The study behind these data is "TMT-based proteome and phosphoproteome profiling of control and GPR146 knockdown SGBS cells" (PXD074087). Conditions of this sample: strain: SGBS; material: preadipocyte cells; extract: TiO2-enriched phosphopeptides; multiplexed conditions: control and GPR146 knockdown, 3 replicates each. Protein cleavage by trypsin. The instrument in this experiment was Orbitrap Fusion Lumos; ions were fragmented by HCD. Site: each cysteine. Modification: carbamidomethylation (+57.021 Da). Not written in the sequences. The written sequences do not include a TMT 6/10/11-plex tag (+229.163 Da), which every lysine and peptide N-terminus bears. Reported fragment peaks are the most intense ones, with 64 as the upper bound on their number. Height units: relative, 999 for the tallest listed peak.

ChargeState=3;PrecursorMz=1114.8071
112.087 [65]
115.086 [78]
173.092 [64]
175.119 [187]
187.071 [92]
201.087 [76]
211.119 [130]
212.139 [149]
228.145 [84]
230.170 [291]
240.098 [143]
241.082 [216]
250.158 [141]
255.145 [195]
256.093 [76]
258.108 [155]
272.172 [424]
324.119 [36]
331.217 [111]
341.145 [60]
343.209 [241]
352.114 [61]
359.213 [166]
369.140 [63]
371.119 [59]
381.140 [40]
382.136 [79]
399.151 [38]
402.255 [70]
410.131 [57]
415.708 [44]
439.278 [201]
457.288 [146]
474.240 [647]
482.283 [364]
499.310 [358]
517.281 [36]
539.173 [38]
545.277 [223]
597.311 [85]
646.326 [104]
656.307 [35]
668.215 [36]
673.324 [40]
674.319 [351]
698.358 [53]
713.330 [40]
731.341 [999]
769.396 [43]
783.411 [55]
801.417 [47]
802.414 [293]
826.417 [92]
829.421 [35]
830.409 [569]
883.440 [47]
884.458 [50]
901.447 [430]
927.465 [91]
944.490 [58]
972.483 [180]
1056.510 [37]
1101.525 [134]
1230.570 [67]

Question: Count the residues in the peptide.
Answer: 29 residues.

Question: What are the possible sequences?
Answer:
1) EDAEGVAAEEEQEGDS(+79.97)GEQETGATDARPR 0.99

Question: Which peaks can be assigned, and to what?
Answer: 112.087 [imm R-NH3]; 173.092 [AT internal]; 175.119 [y1]; 187.071 [DA internal]; 201.087 [AE internal]; 228.145 [AR internal]; 230.170 [intact tag]; 240.098 [EQ-H2O internal]; 250.158 [y4²⁺]; 255.145 [y2-NH3]; 258.108 [EQ internal]; 272.172 [y2]; 331.217 [a1]; 359.213 [b1]; 474.240 [b2]; 482.283 [y4-NH3]; 499.310 [y4]; 517.281 [a3]; 545.277 [b3]; 597.311 [y5-NH3]; 646.326 [a4]; 656.307 [b4-H2O]; 674.319 [b4]; 698.358 [y6-NH3]; 713.330 [b5-H2O]; 731.341 [b5]; 769.396 [y7-NH3]; 802.414 [a6]; 826.417 [y8-NH3]; 830.409 [b6]; 883.440 [b7-H2O]; 901.447 [b7]; 927.465 [y9-NH3]; 944.490 [y9]; 972.483 [b8]; 1056.510 [y10-NH3]; 1101.525 [b9]; 1230.570 [b10]

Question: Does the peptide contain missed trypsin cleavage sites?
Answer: Zero.

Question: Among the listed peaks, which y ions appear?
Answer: y1, y2, y4 and y9.

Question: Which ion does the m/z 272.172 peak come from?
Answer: The identity of the m/z 272.172 peak is y2: the last 2 residues (PR), charge 1+.